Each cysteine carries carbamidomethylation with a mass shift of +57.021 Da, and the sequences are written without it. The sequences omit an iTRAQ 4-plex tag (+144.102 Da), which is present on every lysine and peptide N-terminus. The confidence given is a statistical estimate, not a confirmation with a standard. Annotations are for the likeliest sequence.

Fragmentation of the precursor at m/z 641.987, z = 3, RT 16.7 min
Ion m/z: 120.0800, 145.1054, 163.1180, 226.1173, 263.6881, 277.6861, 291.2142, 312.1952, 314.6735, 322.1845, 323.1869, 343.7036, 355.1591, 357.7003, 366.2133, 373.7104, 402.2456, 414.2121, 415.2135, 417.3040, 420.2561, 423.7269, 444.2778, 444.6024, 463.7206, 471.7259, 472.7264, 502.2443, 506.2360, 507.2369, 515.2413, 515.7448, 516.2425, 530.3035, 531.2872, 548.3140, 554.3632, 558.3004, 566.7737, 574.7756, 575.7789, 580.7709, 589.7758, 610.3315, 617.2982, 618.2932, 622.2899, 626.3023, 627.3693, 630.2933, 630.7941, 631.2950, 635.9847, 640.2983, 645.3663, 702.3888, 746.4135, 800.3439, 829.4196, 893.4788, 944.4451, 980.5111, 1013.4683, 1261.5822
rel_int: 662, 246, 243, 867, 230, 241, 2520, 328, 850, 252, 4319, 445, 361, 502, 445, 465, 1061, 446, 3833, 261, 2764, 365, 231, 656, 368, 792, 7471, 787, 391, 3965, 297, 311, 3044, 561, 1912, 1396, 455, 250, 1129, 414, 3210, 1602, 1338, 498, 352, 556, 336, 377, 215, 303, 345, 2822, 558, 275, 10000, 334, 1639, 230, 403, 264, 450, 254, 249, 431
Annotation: y1 +K = 291.2142; y2 +E = 420.2561; y3 +Q = 548.3140; y4 +P = 645.3663; y4++ = 323.1869; y5 +T = 746.4135; y5++ = 373.7104; y6 +F = 893.4788; y7 +S = 980.5111; b1 +K = 417.3040; b2 +H = 554.3632; b2++ = 277.6861; b3++ +C = 357.7003; b4 +D = 829.4196; b4++ = 415.2135; b5 +D = 944.4451; b5++ = 472.7264; b6++ +S = 516.2425; b7++ +F = 589.7758; b8++ +T = 640.2983; y2-H2O = 402.2456; y3-H2O = 530.3035; y3-NH3 = 531.2872; y4-NH3++ = 314.6735; b5-H2O++ = 463.7206; b6-H2O = 1013.4683; b6-H2O++ = 507.2369; b7-H2O++ = 580.7709; b8-H2O = 1261.5822; b8-H2O++ = 631.2950; p-H2O+++ = 635.9847; int PQ = 226.1173; int PQE = 355.1591; imm(F) = 120.0800; intact tag = 145.1054
Possible peptides:
1. KHCDDSFTPQEK, 99%
Chemical formula: C74[13C]9H130N21[15N]3O26S
Calculated mass: 1922.9522 Da
Explained intensity: 80%
Bond coverage: 11 of 11
Source protein: Oxygen-dependent coproporphyrinogen-III oxidase, mitochondrial (CPOX, P36551)
Order not shown by the fragments: none

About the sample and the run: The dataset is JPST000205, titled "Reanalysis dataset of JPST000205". The sample derives from Homo sapiens. The sample: strain: HCT116; material: cells; health: colorectal cancer; itraq mix: metastatic clone (116, 117) vs non-metastatic parent clone (114, 115). Protein cleavage by trypsin. Instrument used: LTQ Orbitrap Velos.